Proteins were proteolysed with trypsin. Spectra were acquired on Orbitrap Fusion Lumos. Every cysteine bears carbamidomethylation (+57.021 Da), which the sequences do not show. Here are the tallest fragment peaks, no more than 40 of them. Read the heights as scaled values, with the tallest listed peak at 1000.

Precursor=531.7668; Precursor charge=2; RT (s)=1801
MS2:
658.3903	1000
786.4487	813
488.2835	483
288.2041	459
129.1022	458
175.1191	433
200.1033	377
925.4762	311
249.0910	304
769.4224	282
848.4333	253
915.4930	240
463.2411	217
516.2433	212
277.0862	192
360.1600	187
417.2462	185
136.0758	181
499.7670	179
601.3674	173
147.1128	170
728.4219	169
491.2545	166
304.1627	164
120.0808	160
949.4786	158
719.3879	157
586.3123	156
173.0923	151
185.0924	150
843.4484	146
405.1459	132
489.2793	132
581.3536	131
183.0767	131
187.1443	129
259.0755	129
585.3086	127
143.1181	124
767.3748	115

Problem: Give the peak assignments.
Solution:
y1 +R	175.1191
y2 +L	288.2041
y3 +E	417.2462
y4 +A	488.2835
y5 +L	601.3674
y6 +G	658.3903
y7 +Q	786.4487
y8 +E	915.4930
b2 +M(+15.99)E	277.0862
b3 +Q	405.1459
y7-NH3	769.4224
b2-H2O	259.0755
a2	249.0910
precursor-CH4SO 2+	499.7670

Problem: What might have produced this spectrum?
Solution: M(+15.99)EQGLAELR
Match probability: 99%

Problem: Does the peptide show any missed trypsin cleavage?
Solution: No missed sites.

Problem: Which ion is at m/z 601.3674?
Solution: The annotation at m/z 601.3674 is y5, which stands for the last 5 residues (LAELR), charge 1+.